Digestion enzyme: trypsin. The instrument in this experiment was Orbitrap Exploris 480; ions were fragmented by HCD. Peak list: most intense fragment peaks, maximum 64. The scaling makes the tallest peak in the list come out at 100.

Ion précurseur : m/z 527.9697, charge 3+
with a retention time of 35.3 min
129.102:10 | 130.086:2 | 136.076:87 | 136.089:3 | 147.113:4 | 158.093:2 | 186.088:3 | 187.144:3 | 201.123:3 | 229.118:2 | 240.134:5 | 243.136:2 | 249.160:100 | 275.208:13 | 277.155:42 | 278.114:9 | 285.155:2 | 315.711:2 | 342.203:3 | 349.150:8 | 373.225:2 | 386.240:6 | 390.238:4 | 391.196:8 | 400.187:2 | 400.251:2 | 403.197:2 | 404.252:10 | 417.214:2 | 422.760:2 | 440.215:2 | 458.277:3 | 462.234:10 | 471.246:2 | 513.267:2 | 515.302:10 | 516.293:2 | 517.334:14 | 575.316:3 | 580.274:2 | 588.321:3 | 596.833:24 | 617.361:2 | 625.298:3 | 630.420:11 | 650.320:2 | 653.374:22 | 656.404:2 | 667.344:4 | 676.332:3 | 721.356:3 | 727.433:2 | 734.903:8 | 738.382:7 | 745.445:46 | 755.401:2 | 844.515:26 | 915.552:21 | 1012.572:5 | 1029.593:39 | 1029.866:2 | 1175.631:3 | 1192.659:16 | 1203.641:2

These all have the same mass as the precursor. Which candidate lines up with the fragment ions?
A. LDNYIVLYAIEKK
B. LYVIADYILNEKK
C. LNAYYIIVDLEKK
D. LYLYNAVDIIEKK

D

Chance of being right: 0.99
Interpreted peaks:
147.113: y1+
275.208: y2+
404.252: y3+
517.334: y4+
630.420: y5+
315.711: y5++
745.445: y6+
373.225: y6++
844.515: y7+
422.760: y7++
915.552: y8+
458.277: y8++
1029.593: y9+
515.302: y9++
1192.659: y10+
596.833: y10++
653.374: y11++
734.903: y12++
277.155: b2+
390.238: b3+
667.344: b5+
738.382: b6+
129.102: y1-H2O+
130.086: y1-NH3+
386.240: y3-H2O+
727.433: y6-H2O+
1012.572: y9-NH3+
1175.631: y10-NH3+
588.321: y10-NH3++
650.320: b5-NH3+
721.356: b6-NH3+
249.160: a2+
158.093: int NA-CO
186.088: int NA
201.123: int DI-CO
229.118: int DI
243.136: int IE
278.114: int YN
285.155: int NAV
342.203: int DII
349.150: int YNA
391.196: int LYN
440.215: int YLY
462.234: int LYNA
471.246: int DIIE
136.076: Imm-Y